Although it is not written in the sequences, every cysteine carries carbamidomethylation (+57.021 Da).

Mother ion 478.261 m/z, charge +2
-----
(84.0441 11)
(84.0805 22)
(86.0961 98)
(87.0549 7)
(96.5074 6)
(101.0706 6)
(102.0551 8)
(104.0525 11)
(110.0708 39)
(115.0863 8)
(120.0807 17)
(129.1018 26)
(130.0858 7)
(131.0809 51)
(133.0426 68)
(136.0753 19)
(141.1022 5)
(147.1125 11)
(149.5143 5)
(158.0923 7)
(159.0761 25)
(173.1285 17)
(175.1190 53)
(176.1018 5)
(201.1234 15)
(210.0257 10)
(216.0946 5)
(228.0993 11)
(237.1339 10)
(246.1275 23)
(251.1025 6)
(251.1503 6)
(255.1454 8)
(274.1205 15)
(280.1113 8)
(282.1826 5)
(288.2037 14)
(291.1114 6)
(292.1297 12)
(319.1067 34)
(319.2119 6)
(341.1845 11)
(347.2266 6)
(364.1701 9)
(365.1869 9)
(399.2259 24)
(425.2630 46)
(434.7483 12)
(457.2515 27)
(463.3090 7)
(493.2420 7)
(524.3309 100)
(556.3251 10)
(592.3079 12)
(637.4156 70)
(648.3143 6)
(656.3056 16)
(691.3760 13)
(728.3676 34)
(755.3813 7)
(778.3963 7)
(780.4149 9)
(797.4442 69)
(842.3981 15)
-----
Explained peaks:
175.12  y1 +R
288.20  y2 +L
425.26  y3 +H
524.33  y4 +V
637.42  y5 +I
319.21  y5++
797.44  y6 +C
399.23  y6++
434.75  y7++ +A
159.08  b2 +SA
319.11  b3 +C
158.09  y1-NH3
780.41  y6-NH3
131.08  a2
291.11  a3
237.13  internal-VH
246.13  internal-CI-CO
251.15  internal-HL
274.12  internal-CI
86.10  imm(L/I)
110.07  imm(H)
133.04  imm(C(cam))
Possible peptides:
1. SACIVHLR, 0.99
Mods: only the fixed ones
Calculated monoisotopic mass: 954.5069 Da
Intensity explained: 63%
Cleavages seen: 7 of 7
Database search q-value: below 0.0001
Species: Toxoplasma gondii

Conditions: The origin of the sample is Toxoplasma gondii ME49. The digest was prepared with trypsin. Spectra from Orbitrap Eclipse.